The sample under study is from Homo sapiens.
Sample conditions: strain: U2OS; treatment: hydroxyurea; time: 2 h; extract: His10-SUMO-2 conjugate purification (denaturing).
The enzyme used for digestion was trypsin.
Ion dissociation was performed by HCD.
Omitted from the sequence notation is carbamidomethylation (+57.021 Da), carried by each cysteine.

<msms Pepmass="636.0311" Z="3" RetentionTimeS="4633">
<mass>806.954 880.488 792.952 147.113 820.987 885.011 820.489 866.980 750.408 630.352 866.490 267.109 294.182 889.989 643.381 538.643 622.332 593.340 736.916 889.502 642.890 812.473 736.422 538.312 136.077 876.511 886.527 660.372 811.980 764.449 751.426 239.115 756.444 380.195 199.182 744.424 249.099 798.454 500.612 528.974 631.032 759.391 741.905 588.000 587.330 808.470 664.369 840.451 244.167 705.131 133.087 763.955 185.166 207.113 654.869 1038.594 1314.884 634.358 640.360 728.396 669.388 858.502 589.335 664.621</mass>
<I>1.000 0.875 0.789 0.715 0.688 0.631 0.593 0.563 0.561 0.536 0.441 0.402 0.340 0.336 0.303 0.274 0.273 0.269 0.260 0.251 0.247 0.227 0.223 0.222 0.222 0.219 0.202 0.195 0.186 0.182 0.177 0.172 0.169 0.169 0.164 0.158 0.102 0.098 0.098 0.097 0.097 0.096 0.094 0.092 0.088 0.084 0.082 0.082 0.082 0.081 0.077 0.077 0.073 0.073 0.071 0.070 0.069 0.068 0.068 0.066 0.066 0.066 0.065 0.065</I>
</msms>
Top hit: HELIEFRRIAAYLFK [very strong]
Modifications: none; Formula: C91H140N24O21; Monoisotopic mass: 1905.0625 Da; Error: +4.7 ppm; Bond coverage: 7 of 14; From protein: Clathrin heavy chain 1 (CLTC, Q00610); Protein positions: 1502-1516; Observed mass: 1905.071 Da
Peak annotations: 136.077 = imm Y; 147.113 = y1; 239.115 = a2; 249.099 = b2-H2O; 267.109 = b2; 294.182 = y2; 380.195 = b3; 589.335 = b9-NH3++; 630.352 = prec-NH3+++; 642.890 = y10++; 660.372 = b11-NH3++; 741.905 = b12-NH3++; 750.408 = b12++; 763.955 = y12++; 806.954 = b13++; 808.470 = y7-NH3; 811.980 = y13-NH3++; 820.489 = y13++; 820.987 = y13++ isotope; 880.488 = b14++; 885.011 = y14++